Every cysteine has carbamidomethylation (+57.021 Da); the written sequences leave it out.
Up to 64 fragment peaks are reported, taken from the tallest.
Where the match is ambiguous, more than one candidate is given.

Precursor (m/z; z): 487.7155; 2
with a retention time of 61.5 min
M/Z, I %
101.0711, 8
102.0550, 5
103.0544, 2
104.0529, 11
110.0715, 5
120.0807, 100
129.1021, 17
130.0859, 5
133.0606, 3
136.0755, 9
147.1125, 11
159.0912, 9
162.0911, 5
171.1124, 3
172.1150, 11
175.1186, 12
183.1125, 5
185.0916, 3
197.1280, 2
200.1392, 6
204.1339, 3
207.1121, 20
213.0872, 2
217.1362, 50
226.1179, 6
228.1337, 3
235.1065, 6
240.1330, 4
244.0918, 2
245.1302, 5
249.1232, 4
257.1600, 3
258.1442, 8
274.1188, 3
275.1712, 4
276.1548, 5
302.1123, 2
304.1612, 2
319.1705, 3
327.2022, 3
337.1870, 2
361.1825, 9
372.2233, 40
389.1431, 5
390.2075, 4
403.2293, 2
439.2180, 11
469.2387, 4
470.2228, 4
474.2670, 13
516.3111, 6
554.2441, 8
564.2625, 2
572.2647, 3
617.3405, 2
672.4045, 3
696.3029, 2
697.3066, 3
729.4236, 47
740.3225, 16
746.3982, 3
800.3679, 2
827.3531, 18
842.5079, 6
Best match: FSWDYEK
Conf.: very strong, 99%
Formula: C47H59N9O14; Monoisotopic mass: 973.4181 Da; Explained intensity: 43%
Explained peaks: {"y1": 147.1125, "y2": 276.1548, "y3": 439.2180, "y4": 554.2441, "y5": 740.3225, "y6": 827.3531, "b2": 235.1065, "y1-H2O": 129.1021, "y1-NH3": 130.0859, "y2-H2O": 258.1442, "a2": 207.1121, "int. SWD": 389.1431, "imm E": 102.0550, "imm F": 120.0807, "imm Y": 136.0755, "imm W": 159.0912}

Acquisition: Sample organism: Marchantia polymorpha. Conditions of this sample: run type: fraction series; material: thallus with rhizoids; pooled conditions: Tak-1, Tak-2, Mpfer-1, Mpmri-1; extract: strong cation exchange fractionation; fraction: SCX fraction 7. Protease used: trypsin. The instrument was Q Exactive Plus, and the fragmentation method was HCD.